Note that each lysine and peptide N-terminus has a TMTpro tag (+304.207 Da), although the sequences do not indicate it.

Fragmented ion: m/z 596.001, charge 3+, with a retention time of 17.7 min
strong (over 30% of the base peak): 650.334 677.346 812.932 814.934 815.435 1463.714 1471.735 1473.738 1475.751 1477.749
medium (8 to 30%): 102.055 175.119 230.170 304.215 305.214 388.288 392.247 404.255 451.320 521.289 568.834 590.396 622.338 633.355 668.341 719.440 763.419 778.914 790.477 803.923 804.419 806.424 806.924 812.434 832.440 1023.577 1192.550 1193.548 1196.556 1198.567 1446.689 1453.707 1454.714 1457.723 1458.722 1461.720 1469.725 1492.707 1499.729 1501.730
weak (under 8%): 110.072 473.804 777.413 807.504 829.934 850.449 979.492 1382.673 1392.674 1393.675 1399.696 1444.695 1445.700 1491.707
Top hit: SEELSEAERK [confident, 99%]
PTMs: only the fixed ones
Formula: C63[13C]14H130N16[15N]4O27
Calculated mass: 1784.9765 Da
Bond coverage: 8 of 9
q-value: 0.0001
Order taken from the database: A7-E8
Assignments: y1 at 451.320 | y2^2 at 304.215 | y4 at 807.504 | y4^2 at 404.255 | y6 at 1023.577 | y7^2 at 568.834 | y8^2 at 633.355 | b1 at 392.247 | b2 at 521.289 | b3 at 650.334 | b4 at 763.419 | b5 at 850.449 | b6 at 979.492 | b9^2 at 668.341 | y2-NH3 at 590.396 | y3-NH3 at 719.440 | y4-NH3 at 790.477 | b5-H2O at 832.440 | a3 at 622.338 | immonium E at 102.055 | whole tag at 305.214

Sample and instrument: The sample was taken from Mus musculus. Conditions of this sample: run type: fraction series; material: liver; fraction: 15. Digested with trypsin. Tandem mass spectra were obtained on Orbitrap Exploris 480 by means of HCD fragmentation.